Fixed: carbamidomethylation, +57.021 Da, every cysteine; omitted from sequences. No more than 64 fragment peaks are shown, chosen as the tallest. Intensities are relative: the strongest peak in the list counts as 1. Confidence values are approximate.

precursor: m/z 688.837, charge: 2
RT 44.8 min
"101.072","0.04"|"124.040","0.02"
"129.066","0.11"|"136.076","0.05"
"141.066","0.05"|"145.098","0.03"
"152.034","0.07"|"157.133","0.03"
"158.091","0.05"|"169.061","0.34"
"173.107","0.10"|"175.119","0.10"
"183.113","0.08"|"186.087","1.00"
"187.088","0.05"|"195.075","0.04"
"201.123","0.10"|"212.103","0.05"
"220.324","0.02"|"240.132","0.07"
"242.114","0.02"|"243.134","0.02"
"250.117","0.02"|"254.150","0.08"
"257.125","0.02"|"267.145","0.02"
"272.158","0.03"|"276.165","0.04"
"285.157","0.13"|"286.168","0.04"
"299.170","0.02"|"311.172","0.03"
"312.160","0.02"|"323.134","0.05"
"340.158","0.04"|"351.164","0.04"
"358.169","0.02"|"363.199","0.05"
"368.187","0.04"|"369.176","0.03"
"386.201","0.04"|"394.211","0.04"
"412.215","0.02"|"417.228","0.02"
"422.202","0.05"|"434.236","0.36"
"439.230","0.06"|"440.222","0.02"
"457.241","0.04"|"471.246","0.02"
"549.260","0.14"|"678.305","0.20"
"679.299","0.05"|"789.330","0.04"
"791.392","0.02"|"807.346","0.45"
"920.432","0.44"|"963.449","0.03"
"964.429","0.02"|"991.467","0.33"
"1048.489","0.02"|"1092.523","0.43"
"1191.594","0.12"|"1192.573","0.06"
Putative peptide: GQVTAIEEDASTR, probability 99%
Modified residues: none
Chemical formula: C55H93N17O24
Calculated mass: 1375.6579 Da
Bonds covered: 11 of 12
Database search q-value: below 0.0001
Organism: Streptococcus pneumoniae
Measured neutral mass: 1375.659 Da
Assignments:
mz,ion
101.07,Imm-Q
158.09,a2
169.06,b2-NH3
175.12,y1
183.11,internal VT-H2O
186.09,b2
187.09,b2 isotope
201.12,internal VT
243.13,internal IE
267.15,b3-H2O
276.17,y2
285.16,b3
363.20,y3
368.19,b4-H2O
369.18,b4-NH3
386.20,b4
434.24,y4
439.23,b5-H2O
457.24,b5
549.26,y5
678.31,y6
789.33,y7-H2O
807.35,y7
920.43,y8
991.47,y9
1092.52,y10
1191.59,y11

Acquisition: Material from Streptococcus pneumoniae TIGR4 was analysed. Experimental condition: strain: TIGR4; material: purified 70S ribosome; extract: in-gel trypsin digest, three gel slices. Cleaved with trypsin. The mass spectrometer used for acquisition was Q Exactive HF.